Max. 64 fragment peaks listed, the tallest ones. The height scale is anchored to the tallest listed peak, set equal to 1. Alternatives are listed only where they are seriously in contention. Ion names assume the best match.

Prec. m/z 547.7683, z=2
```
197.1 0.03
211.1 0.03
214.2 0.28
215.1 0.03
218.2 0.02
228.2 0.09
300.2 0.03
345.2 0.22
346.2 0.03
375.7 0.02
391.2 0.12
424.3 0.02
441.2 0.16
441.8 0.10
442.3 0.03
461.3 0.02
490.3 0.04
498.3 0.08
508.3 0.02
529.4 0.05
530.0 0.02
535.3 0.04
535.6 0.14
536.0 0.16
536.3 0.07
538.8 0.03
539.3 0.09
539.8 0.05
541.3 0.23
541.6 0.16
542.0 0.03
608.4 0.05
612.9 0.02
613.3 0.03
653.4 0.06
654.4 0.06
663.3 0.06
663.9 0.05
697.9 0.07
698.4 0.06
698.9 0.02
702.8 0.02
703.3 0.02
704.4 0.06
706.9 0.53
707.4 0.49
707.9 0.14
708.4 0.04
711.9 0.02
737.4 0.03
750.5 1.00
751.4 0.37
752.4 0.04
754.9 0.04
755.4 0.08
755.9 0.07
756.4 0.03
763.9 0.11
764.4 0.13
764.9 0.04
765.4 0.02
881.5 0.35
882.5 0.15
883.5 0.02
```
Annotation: y3 +SER 391.2, y4 +V 490.3, y5 +Y 653.4, y6 +P 750.5, y7 +M 881.5, y7^2 441.2, y8^2 +N 498.3, b2 +VN 214.2, b3 +M 345.2, b4 +P 442.3, b6 +YV 704.4, b2-17 197.1, b4-18 424.3, y6 13C 751.4, y7 13C 882.5
Proposed sequence: VNMPYVSER
Probability correct: 99%
Modified residues: none
Precursor error: -0.5 ppm
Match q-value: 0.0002
Organism: Bifidobacterium longum

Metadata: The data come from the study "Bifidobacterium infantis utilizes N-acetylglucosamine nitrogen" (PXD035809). Organisms in this study: Bifidobacterium longum subsp. infantis and Bifidobacterium longum subsp. infantis ATCC 15697 = JCM 1222 = DSM 20088. Conditions of this sample: strain: ATCC 15697 (UMA 272); material: cells; medium: modified MRS with L-cysteine 0.03% only; time: mid-exponential phase. Digestion was done with trypsin. Spectra from Orbitrap Fusion. MS2 resolution: low (0.5 m/z tolerance).